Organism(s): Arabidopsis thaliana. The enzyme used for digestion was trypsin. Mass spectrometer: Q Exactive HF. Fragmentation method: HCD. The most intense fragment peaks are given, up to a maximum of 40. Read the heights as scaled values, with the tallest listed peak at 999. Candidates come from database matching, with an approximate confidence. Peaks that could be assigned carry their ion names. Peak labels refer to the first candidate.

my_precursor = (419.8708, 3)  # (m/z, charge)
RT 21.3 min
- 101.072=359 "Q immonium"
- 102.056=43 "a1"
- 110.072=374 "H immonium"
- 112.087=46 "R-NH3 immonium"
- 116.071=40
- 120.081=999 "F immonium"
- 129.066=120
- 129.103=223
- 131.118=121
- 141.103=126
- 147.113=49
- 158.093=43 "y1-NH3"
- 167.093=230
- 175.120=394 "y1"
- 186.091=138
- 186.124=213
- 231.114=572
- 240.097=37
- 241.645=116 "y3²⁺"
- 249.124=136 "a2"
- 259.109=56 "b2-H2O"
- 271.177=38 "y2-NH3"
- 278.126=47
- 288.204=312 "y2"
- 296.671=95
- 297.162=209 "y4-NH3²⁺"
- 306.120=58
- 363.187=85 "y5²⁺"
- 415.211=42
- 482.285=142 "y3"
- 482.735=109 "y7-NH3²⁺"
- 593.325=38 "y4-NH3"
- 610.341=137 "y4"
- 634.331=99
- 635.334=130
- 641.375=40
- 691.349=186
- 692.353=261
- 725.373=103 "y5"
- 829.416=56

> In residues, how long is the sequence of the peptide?
Number of residues: 9.

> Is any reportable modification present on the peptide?
Yes, the peptide bears carbamidomethylation on H7.

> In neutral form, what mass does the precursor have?
1256.591 Da, where the mass equals 3 times (m/z − 1.00728).

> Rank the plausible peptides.
EFQQDQH(cam)LR
Reliability: fairly confident, 90%

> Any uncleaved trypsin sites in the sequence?
No site was missed.

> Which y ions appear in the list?
y1, y2, y3, y4 and y5.